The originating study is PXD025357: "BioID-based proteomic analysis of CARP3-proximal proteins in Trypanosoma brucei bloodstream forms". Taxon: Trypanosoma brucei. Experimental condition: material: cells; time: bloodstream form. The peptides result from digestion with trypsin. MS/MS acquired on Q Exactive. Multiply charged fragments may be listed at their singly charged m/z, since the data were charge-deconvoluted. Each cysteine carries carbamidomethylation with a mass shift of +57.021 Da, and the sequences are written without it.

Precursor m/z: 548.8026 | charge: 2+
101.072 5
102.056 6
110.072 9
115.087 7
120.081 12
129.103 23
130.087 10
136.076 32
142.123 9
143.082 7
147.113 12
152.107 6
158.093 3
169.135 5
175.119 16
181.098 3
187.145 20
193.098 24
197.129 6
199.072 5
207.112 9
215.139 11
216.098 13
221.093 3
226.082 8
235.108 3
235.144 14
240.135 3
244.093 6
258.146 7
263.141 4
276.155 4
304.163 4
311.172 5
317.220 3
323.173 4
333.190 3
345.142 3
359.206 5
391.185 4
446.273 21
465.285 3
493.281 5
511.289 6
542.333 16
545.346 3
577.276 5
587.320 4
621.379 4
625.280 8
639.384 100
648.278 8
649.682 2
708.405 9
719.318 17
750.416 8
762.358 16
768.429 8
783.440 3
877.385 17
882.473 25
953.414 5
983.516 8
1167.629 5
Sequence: LTNEPPQGIK
Certainty: 0.99
Chemical formula: C48H81N13O16; Calculated monoisotopic mass: 1095.5924 Da; Precursor mass error: -1.6 ppm; Share of listed intensity explained: 43%; Bonds covered: 7 of 9; Precursor neutral mass: 1095.591 Da; Residues the ladder does not order: P6-Q7, G8-I9
Ion assignments:
101.072 5 immonium Q
102.056 6 immonium E
110.072 9 none
115.087 7 none
120.081 12 none
129.103 23 y(1)-18
130.087 10 y(1)-17
136.076 32 none
142.123 9 none
143.082 7 none
147.113 12 y(1)
152.107 6 none
158.093 3 none
169.135 5 none
175.119 16 none
181.098 3 none
187.145 20 a(2)
193.098 24 none
197.129 6 b(2)-18
199.072 5 none
207.112 9 none
215.139 11 b(2)
216.098 13 none
221.093 3 none
226.082 8 none
235.108 3 none
235.144 14 none
240.135 3 none
244.093 6 none
258.146 7 none
263.141 4 none
276.155 4 none
304.163 4 none
311.172 5 b(3)-18
317.220 3 y(3)
323.173 4 internal-PPQ
333.190 3 none
345.142 3 internal-TNE
359.206 5 none
391.185 4 none
446.273 21 none
465.285 3 none
493.281 5 internal-PPQGI
511.289 6 none
542.333 16 y(5)
545.346 3 none
577.276 5 none
587.320 4 none
621.379 4 none
625.280 8 none
639.384 100 y(6)
648.278 8 none
649.682 2 none
708.405 9 none
719.318 17 none
750.416 8 y(7)-18
762.358 16 none
768.429 8 y(7)
783.440 3 none
877.385 17 none
882.473 25 y(8)
953.414 5 none
983.516 8 y(9)
1167.629 5 none